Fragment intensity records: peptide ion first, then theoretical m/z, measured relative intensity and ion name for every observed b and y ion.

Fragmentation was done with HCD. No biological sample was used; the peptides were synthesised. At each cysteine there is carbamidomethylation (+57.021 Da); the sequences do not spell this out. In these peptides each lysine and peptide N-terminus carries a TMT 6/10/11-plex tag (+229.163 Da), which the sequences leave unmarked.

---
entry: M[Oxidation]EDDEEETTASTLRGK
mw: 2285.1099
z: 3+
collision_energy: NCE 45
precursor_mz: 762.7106
mz_array: [295.203,351.745,376.276,377.206,402.269,433.297,445.785,481.303,506.248,531.827,582.351,589.398,621.275,646.872,702.482,711.393,736.302,775.915,803.530,833.428,865.345,890.562,890.942,955.463,961.599,994.387,1062.647,1123.430,1163.695,1292.737,1421.780,1910.849]
intensity_array: [3,10,36,8,7,100,5,15,3,14,19,5,5,15,5,8,13,17,5,11,14,16,5,7,18,9,19,4,18,12,8,3]
label: ["y3 2+","y4 2+","y1","b1","y5 2+","y2","y6 2+","y7 2+","b2","y8 2+","y9 2+","y3","b3","y10 2+","y4","y11 2+","b4","y12 2+","y5","y13 2+","b5","y6","y14 2+","y15 2+","y7","b6","y8","b7","y9","y10","y11","b15"]

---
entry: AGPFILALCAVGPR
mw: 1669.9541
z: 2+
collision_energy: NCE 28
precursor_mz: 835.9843
mz_array: [175.119,272.172,301.207,329.193,358.229,428.262,455.282,499.299,602.350,659.329,685.884,715.434,772.413,828.518,843.451,899.555,956.535,1172.670,1243.707,1313.740,1342.775,1370.761]
intensity_array: [8,6,100,19,68,6,4,8,19,11,2,34,11,22,23,13,24,4,4,11,8,16]
label: ["y1","y2","b1","y3","b2","y4","b3","y5","b4","y6","y13 2+","b5","y7","b6","y8","b7","y9","b9","b10","y12","b11","y13"]

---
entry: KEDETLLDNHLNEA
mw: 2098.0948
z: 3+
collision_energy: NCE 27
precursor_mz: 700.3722
mz_array: [333.140,358.739,416.252,446.225,480.774,531.298,583.283,587.428,587.840,644.382,697.326,701.895,758.917,827.446,883.988]
intensity_array: [7,5,29,5,5,7,4,5,13,20,13,78,100,33,11]
label: ["y3","b2 2+","b3 2+","y4","b4 2+","b5 2+","y5","b1","b6 2+","b7 2+","y6","b8 2+","b9 2+","b10 2+","b11 2+"]

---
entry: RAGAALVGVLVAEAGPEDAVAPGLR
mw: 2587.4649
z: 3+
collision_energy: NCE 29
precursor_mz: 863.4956
mz_array: [175.119,385.248,434.782,442.277,463.293,512.827,514.330,541.285,569.369,612.383,618.903,654.422,656.404,683.420,718.943,754.462,769.488,782.972,798.447,868.557,896.020,925.578,927.489,953.533,989.052,1024.542,1038.586,1074.105,1081.564,1137.731,1152.601,1236.799,1281.643,1307.836,1352.680,1436.879,1451.749,1507.916,1720.923]
intensity_array: [4,3,7,23,30,69,3,2,100,10,62,48,1,24,59,29,5,18,15,6,2,13,4,9,7,38,5,4,69,16,36,8,24,6,39,8,15,5,1]
label: ["y1","b6 2+","b7 2+","y4","b8 2+","b9 2+","b3","y11 2+","b10 2+","y6","b11 2+","b12 2+","b5","y7","b13 2+","b14 2+","b6","b15 2+","y8","b7","b17 2+","b8","y9","b18 2+","b19 2+","y10","b20 2+","b21 2+","y11","b10","y12","b11","y13","b12","y14","b13","y15","b14","y18"]

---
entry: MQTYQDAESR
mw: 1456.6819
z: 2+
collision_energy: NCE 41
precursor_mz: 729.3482
mz_array: [175.119,262.151,361.211,391.194,462.231,489.269,577.258,590.317,705.316,753.380,868.380,881.439,969.427,996.466,1067.503,1097.486,1196.546]
intensity_array: [51,100,44,6,100,45,8,53,7,30,11,12,12,48,9,11,7]
label: ["y1","y2","b1","y3","y4","b2","y5","b3","y6","b4","y7","b5","y8","b6","b7","y9","b8"]

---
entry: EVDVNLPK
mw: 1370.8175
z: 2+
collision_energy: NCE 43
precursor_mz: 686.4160
mz_array: [359.213,376.276,458.281,473.328,573.308,586.413,672.377,700.456,786.419,799.524,899.504,914.551,1013.619]
intensity_array: [55,20,16,100,85,8,20,6,49,5,10,2,2]
label: ["b1","y1","b2","y2","b3","y3","b4","y4","b5","y5","b6","y6","y7"]

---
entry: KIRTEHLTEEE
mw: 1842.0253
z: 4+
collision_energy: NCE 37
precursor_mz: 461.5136
mz_array: [148.060,277.103,294.218,350.760,362.906,408.592,428.810,446.287,479.970,522.984,543.855,565.998,612.385,668.927,719.451,783.972]
intensity_array: [44,1,1,1,33,100,1,35,17,15,38,2,95,7,3,3]
label: ["y1","y2","b1 2+","b2 2+","b5 3+","b6 3+","b3 2+","b7 3+","b8 3+","b9 3+","b5 2+","b10 3+","b6 2+","b7 2+","b8 2+","b9 2+"]